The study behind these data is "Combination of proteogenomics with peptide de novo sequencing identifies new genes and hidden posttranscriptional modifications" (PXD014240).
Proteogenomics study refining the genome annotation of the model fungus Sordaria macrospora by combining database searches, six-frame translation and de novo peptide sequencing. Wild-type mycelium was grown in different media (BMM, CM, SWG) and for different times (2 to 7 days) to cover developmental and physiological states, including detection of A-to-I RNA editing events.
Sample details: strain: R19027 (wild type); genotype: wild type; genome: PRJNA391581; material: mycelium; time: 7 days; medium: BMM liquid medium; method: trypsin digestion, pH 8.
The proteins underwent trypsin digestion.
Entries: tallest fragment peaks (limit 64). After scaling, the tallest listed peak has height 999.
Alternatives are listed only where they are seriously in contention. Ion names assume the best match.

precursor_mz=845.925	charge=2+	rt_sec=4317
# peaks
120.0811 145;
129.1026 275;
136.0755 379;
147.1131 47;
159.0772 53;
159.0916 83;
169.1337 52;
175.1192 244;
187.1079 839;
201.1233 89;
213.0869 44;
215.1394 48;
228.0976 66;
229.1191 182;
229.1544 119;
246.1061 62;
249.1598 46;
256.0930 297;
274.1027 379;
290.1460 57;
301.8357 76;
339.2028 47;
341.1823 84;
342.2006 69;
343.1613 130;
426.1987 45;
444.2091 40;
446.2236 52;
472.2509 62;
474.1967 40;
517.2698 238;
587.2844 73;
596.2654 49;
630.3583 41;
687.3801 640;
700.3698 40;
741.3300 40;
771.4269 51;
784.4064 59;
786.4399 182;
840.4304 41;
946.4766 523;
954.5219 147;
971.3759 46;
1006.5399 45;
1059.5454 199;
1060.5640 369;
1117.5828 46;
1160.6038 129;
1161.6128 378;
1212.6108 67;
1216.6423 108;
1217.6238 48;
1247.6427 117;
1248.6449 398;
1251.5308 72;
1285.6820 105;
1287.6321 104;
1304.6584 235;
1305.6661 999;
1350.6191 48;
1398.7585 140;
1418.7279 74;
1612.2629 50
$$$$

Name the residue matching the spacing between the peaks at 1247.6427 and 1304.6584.
Gap: 57.0157 | Match: glycine (G) | Residue mass: 57.0215

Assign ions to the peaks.
175.1192 -> y1 +R, 290.1460 -> y2 +D, 517.2698 -> y4 +NL, 630.3583 -> y5 +I, 687.3801 -> y6 +G, 786.4399 -> y7 +V, 946.4766 -> y8 +C(cam), 1059.5454 -> y9 +L, 1160.6038 -> y10 +T, 1247.6427 -> y11 +S, 1304.6584 -> y12 +G, 274.1027 -> b3 +DGT, 444.2091 -> b5 +LG, 1287.6321 -> y12-NH3, 700.3698 -> y13-H2O++, 256.0930 -> b3-H2O, 426.1987 -> b5-H2O, 246.1061 -> a3, 343.1613 -> internal NLD

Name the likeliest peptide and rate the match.
DGTLGSTLC(cam)VGINLDR, secure, 99%

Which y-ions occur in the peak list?
y1, y2, y4, y5, y6, y7, y8, y9, y10, y11 and y12.

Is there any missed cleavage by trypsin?
There are none.

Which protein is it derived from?
Uncharacterized protein (SMACR_08998, A0A8S9A0Z3), residues 33 to 48.

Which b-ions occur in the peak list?
b3 and b5.